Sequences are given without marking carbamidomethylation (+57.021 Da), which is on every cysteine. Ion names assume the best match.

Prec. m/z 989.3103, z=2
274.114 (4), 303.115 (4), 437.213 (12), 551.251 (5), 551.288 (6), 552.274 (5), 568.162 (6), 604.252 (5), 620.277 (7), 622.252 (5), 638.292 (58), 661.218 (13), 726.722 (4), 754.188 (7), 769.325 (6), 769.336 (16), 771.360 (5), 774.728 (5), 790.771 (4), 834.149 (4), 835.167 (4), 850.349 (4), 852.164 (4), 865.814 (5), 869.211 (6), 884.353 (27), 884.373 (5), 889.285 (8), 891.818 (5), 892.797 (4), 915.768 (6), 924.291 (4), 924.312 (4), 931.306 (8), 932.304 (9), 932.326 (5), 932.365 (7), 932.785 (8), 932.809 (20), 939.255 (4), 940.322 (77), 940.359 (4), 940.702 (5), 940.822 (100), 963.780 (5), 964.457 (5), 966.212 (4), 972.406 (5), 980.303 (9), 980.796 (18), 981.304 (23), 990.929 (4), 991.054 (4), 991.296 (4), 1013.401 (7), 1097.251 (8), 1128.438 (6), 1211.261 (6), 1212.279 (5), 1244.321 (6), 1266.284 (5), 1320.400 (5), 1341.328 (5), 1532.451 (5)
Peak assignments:
940.822: precursor-H3PO4++ iso1
940.322: precursor-H3PO4++
981.304: precursor-NH3++ iso1
980.796: precursor-NH3++
980.303: precursor-H2O++
568.162: b4
Match: T(+79.97)EEQDEEEEEEEEDE
Certainty: 0.50
Precursor neutral mass: 1976.606 Da

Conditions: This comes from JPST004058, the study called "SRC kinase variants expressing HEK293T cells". The material is from Homo sapiens. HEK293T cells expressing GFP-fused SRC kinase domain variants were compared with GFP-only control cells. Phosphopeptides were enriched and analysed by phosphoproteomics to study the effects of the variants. Conditions of this sample: strain: HEK293T; material: cell lysate; extract: TiO2 phosphopeptide enrichment. Peptides were produced with trypsin as the protease.